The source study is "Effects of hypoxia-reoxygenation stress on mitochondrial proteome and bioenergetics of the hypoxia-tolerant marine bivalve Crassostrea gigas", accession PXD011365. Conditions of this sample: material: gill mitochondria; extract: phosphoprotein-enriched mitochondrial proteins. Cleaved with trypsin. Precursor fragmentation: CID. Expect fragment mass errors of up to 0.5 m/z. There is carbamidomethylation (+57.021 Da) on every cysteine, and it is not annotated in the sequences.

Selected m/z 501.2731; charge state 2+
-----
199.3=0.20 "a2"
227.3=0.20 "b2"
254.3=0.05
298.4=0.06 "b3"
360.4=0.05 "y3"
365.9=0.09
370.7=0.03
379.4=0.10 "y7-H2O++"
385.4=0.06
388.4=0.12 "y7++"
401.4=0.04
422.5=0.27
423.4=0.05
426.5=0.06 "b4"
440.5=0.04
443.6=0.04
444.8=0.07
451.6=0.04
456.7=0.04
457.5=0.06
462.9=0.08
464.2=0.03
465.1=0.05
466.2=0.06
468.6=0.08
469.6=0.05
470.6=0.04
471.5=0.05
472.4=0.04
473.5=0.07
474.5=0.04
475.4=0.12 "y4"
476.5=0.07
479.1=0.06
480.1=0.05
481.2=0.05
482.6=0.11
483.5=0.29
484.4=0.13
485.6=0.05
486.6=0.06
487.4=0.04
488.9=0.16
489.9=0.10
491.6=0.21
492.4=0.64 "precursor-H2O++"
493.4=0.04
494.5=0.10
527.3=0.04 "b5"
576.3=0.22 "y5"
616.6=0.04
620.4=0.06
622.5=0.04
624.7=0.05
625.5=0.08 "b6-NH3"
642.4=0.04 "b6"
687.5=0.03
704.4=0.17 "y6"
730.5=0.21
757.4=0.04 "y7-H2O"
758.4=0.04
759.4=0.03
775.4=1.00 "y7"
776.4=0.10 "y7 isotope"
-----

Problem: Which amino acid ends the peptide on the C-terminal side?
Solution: R, arginine.

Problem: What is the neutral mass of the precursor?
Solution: Neutral mass = 2 × (m/z − 1.00728) = 1000.532 Da.

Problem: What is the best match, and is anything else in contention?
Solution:
1. IIAQTDQGR (very high)